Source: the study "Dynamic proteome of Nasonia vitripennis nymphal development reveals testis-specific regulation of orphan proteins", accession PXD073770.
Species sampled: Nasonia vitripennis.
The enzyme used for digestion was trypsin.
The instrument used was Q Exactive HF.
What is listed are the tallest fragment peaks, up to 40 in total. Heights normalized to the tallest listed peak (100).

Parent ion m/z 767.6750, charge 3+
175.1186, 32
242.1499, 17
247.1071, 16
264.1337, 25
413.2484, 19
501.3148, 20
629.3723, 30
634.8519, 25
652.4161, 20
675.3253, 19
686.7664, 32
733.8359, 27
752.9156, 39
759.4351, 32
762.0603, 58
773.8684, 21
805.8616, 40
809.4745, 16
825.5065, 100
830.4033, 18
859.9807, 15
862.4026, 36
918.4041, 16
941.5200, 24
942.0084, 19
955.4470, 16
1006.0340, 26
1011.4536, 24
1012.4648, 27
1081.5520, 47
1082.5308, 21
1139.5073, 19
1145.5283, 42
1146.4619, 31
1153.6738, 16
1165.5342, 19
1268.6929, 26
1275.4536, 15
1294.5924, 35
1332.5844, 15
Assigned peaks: 175.1186: y1, 733.8359: y14^2, 773.8684: y16-CH4SO^2, 805.8616: y16^2, 830.4033: y17-CH4SO^2, 862.4026: y17^2, 1012.4648: y20^2, 1145.5283: y11
Assignment: GGYDNALGSPSHPGMM(ox)GGPMPVR
Chance of being right: 0.40
Other candidates: GGYDNALGSPSHPGM(ox)MGGPMPVR, 0.35; GGYDNALGSPSHPGMMGGPM(ox)PVR, 0.20